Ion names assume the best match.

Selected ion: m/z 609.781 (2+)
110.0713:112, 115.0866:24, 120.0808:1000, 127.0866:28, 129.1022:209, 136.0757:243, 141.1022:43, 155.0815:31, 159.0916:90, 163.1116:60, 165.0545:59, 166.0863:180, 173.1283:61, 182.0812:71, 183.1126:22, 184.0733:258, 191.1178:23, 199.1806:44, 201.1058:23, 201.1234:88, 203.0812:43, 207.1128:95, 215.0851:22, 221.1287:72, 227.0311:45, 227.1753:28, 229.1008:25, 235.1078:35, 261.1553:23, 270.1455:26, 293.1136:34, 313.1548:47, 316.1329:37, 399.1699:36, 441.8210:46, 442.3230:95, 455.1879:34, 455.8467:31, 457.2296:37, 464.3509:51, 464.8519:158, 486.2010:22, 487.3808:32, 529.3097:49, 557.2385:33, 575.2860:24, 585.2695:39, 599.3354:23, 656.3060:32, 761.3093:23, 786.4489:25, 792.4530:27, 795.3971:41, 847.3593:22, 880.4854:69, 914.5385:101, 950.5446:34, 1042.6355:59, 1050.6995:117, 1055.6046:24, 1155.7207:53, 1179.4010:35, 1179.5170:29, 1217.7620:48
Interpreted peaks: 166.0863 [y1 +F], 313.1548 [y2 +F], 557.2385 [b6-H2O], 656.3060 [b7-H2O], 141.1022 [a2], 316.1329 [int PMS], 120.0808 [imm(F)]
Suggested sequence: APMSTSVMTFF
Confidence: low, 60%
Next best: another sequence or form, low, 40%
Measured neutral mass: 1217.547 Da

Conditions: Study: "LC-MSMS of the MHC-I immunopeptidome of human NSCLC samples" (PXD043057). The specimen is from Homo sapiens. Prep note: protease digestion skipped. Acquisition was done on orbitrap.